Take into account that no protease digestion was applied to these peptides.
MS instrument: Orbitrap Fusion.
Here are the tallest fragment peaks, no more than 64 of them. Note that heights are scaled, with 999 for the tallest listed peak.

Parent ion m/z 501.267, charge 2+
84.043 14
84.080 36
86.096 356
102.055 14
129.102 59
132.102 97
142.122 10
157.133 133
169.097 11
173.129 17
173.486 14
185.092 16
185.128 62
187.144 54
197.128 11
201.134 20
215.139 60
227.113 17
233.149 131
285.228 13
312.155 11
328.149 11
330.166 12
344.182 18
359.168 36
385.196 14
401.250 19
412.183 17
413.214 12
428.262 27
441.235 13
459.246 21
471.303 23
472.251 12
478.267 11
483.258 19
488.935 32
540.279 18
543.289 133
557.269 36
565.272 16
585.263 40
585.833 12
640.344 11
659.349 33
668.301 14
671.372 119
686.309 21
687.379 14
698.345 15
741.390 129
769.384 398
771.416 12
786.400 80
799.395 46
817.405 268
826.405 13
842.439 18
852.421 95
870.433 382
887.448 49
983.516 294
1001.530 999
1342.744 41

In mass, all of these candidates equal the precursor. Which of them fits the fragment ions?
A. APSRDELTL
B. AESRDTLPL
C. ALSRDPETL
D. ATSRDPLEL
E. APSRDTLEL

Answer: C
Count of matched b and y ions: 6 for A, 2 for B, 11 for C, 3 for D and 4 for E.

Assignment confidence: high, 99%
Fragment annotation: imm L/I 86.096 | imm E 102.055 | y1 132.102 | a2 157.133 | b2 185.128 | y2-H2O 215.139 | y2 233.149 | internal PET 328.149 | y3-H2O 344.182 | internal SRD 359.168 | b7++ 385.196 | b4 428.262 | y4-H2O 441.235 | y4 459.246 | internal LSRD 472.251 | b5 543.289 | b6 640.344 | a7 741.390 | b7 769.384 | y7-H2O 799.395 | y7 817.405 | a8 842.439 | b8-H2O 852.421 | b8 870.433 | precursor 1001.530